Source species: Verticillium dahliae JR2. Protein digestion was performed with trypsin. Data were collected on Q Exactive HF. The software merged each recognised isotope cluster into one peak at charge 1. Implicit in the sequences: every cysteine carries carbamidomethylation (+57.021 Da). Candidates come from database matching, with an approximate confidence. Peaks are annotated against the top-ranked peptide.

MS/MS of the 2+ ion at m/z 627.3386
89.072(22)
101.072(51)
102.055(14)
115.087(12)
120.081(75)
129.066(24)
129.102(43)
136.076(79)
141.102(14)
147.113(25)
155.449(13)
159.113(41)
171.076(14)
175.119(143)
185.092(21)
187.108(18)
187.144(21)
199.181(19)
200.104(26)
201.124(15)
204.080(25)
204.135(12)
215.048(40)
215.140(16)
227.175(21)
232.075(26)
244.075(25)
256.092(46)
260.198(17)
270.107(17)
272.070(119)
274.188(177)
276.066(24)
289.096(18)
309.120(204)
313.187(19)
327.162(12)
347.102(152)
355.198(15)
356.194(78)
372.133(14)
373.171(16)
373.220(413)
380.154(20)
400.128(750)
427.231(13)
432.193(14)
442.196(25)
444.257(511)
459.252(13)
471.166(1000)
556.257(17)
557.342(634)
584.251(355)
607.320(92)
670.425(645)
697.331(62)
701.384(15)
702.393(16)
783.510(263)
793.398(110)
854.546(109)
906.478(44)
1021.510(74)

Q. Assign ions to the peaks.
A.
175.12,y1+
373.22,y3+
444.26,y4+
557.34,y5+
670.43,y6+
783.51,y7+
854.55,y8+
272.07,b2+
400.13,b3+
471.17,b4+
584.25,b5+
697.33,b6+
356.19,y3-NH3+
427.23,y4-NH3+
793.40,b7-NH3+
244.08,a2+
372.13,a3+
556.26,a5+
199.18,int(LI-CO)
200.10,int(QA)
227.18,int(LI)
289.10,int(CQ)
313.19,int(QAL)
101.07,imm Q

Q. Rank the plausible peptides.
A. (-17.03)-QCQALILAPTR
Reliability: 99%

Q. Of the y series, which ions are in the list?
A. y1, y3, y4, y5, y6, y7 and y8.

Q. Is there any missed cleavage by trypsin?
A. Missed sites: 0.

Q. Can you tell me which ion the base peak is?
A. The ion b4+ accounts for m/z 471.166: the first 4 residues (QCQA), charge 1+.

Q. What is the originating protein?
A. ATP-dependent RNA helicase eIF4A (BJF96_g2161, A0A2J8CBQ1), residues 92 to 102.